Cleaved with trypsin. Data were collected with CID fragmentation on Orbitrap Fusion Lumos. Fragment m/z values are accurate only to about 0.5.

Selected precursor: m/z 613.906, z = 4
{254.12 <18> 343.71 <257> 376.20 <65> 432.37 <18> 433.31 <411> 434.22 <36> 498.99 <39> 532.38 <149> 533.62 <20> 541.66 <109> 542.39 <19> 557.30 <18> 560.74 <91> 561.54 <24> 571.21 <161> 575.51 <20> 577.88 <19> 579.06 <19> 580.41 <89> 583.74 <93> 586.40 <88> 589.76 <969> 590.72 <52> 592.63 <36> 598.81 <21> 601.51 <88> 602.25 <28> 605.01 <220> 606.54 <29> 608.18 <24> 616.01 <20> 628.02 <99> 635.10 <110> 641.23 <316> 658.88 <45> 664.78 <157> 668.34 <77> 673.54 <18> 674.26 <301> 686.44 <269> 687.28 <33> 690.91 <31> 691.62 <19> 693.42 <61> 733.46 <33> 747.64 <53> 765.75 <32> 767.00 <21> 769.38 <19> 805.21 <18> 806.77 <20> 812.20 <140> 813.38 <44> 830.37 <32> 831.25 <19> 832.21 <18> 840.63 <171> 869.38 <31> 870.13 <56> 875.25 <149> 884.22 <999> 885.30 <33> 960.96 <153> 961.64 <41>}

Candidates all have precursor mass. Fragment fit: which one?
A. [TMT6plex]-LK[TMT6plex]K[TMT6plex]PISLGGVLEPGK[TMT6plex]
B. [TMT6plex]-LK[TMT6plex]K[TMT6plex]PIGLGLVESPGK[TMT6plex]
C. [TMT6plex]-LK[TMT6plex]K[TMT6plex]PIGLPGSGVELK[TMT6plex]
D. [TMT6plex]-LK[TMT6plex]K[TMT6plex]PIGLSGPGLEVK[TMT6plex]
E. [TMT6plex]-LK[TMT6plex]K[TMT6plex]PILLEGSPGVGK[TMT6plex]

Option: E; peptide: [TMT6plex]-LK[TMT6plex]K[TMT6plex]PILLEGSPGVGK[TMT6plex]. Totals of matched b and y ions: 10 for A, 9 for B, 6 for C, 6 for D and 20 for E.

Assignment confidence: secure, 99%
Identified fragments:
- y5++, 343.71
- y1, 376.20
- y2, 433.31
- y2 iso1, 434.22
- y3, 532.38
- b9+++, 560.74
- b10+++, 589.76
- b12+++, 641.23
- b13+++, 674.26
- y5, 686.44
- y5 iso1, 687.28
- b7++, 747.64
- b8++, 812.20
- b9++, 840.63
- b10-H2O++, 875.25
- b10++, 884.22
- b12++, 960.96